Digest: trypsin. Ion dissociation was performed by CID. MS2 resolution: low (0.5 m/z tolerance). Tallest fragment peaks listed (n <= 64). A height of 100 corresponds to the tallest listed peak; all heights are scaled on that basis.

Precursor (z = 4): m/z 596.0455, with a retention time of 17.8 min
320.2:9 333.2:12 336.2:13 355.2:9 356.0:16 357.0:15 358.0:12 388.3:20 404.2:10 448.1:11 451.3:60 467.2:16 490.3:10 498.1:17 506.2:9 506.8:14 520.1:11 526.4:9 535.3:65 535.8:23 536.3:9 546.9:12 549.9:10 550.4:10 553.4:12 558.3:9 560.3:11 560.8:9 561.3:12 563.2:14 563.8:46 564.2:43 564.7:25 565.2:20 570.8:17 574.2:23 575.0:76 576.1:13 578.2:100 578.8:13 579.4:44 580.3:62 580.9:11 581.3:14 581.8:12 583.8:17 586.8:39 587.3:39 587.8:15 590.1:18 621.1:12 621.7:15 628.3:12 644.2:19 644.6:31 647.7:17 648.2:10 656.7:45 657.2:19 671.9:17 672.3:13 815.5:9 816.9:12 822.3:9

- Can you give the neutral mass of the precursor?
  Taking the proton mass 1.00728 off the m/z and then multiplying by 4 gives 2380.153 Da.

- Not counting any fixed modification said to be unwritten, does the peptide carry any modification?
  Yes, report carbamidomethylation on C8, a TMTpro tag on K15 and a TMTpro tag on K17.

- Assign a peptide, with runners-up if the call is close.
  NHAGSPGC[Carbamidomethyl]EESDAGK[TMTpro]EK[TMTpro], confident

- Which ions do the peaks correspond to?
  451.3 y1, 580.3 y2, 535.3 y4^2, 467.2 b5, 564.2 b6, 563.8 b11^2, 656.7 b13^2, 644.6 b16^3

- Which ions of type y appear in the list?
  y1, y2 and y4.

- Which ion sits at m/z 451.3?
  The peak at m/z 451.3 is the ion y1, which here means the last residue (K), charge 1+.

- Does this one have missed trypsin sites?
  Uncut after K15; total 1.